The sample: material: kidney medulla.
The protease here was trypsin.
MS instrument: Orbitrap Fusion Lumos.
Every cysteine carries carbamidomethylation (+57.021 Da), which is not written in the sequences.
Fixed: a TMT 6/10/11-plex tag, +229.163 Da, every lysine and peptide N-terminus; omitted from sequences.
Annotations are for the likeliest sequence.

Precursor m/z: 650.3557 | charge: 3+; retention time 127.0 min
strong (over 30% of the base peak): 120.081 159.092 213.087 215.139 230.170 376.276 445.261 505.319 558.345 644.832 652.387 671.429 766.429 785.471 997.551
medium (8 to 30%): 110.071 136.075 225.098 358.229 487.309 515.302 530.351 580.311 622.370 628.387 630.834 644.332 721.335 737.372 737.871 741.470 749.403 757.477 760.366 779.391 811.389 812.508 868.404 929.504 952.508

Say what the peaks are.
imm. F = 120.081 | imm. W = 159.092 | int(PD) = 213.087 | whole tag = 230.170 | b1 = 358.229 | y1 = 376.276 | b2 = 445.261 | y2-H2O = 487.309 | y2 = 505.319 | a3 = 530.351 | b3 = 558.345 | y3 = 652.387 | b4 = 671.429 | y4-NH3 = 749.403 | a5 = 757.477 | y4 = 766.429 | b5 = 785.471 | y5 = 952.508 | b7 = 997.551

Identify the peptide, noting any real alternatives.
1. QSIINPDWNFEK - 99%

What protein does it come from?
Vesicle-fusing ATPase (NSF, A0ABI7Y1H0), residues 308 to 319.